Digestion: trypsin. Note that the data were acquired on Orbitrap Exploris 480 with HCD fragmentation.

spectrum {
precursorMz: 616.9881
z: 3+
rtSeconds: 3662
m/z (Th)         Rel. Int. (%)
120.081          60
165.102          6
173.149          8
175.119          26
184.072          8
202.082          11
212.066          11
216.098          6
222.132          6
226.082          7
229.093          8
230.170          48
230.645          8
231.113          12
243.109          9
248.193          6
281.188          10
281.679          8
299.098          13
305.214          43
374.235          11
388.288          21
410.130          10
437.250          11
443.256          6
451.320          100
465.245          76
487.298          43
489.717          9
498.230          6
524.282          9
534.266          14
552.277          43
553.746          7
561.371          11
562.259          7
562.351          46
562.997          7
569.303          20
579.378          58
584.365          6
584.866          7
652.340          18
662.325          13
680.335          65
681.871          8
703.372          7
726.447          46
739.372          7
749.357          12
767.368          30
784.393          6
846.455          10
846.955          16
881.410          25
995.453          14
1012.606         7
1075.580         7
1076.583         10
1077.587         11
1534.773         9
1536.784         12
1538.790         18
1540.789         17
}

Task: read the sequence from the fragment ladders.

Precursor record: m/z 616.9881 | charge 3+ | neutral mass 1847.942 Da.

Series: y; read from: C-terminus; start: water plus a proton (19.018):
y1 451.320: +432.302 = K(+304.21)
y2 579.378: +128.058 = Q
y3 726.447: +147.069 = F
Gap from the last y ion to MH+: 1122.50 = residues not identified by this step

b series, N-terminal end first, starting from the mass of a proton (1.007):
b1 465.245: +464.238 = C(+57.02) with the terminal +304.21
b2 552.277: +87.032 = S
b3 680.335: +128.058 = Q
b4 767.368: +87.033 = S
b5 881.410: +114.042 = N
b6 995.453: +114.043 = N

Between the cleavages of b 995.453 and y 726.447, by the precursor mass: 128.06 = Q

Result: (tmtpro)-C(cam)SQSNNQFQK(tmtpro), 1847.945 Da (calculated).

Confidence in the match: 0.99
Annotation: 120.08 immonium F, 184.07 SN-H2O internal, 202.08 SN internal, 216.10 SQ internal, 229.09 NN internal, 243.11 NQ internal, 281.68 y2-NH3 2+, 305.21 whole tag, 437.25 a1, 451.32 y1, 465.25 b1, 524.28 a2, 534.27 b2-H2O, 552.28 b2, 561.37 y2-H2O, 562.35 y2-NH3, 579.38 y2, 652.34 a3, 662.33 b3-H2O, 680.34 b3, 726.45 y3, 739.37 a4, 749.36 b4-H2O, 767.37 b4, 881.41 b5, 995.45 b6